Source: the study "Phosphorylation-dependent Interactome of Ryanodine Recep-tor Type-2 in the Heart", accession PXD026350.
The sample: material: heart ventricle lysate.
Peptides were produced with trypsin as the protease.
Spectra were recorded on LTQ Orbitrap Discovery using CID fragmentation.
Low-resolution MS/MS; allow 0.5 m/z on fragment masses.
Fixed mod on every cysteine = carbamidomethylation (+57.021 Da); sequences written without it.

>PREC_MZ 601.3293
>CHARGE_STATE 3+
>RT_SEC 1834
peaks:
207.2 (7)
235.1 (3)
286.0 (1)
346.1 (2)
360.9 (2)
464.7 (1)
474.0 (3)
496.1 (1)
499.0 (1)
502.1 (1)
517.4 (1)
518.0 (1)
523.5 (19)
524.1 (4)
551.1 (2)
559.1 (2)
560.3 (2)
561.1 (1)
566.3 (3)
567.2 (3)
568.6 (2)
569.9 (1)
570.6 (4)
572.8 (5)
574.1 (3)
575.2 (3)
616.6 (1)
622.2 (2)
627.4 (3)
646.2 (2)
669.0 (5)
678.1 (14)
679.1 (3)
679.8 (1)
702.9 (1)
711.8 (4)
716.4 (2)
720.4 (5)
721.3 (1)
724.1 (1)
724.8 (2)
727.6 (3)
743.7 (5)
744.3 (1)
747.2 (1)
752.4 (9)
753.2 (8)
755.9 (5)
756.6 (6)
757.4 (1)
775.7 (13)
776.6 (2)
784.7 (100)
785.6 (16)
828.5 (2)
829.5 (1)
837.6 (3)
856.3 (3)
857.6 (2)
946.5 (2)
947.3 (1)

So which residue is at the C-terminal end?
Lysine [K].

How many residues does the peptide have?
Residues: 17.

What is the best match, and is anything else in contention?
SFGGVTHGLPEKKM[Oxidation]GIK 0.99

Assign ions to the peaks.
- 784.7: y15²⁺
- 523.5: y15³⁺
- 678.1: y12²⁺
- 775.7: y15-H2O²⁺
- 207.2: a2
- 755.9: y14²⁺
- 720.4: y6
- 474.0: y8²⁺
- 856.3: b9
- 235.1: b2
- 727.6: y13²⁺
- 627.4: y11²⁺
- 559.1: y10²⁺
- 360.9: y6²⁺
- 721.3: y6 isotope

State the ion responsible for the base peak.
Ion: y15²⁺. m/z: 784.7. Corresponds to the last 15 residues (GGVTHGLPEKKMGIK), charge 2+.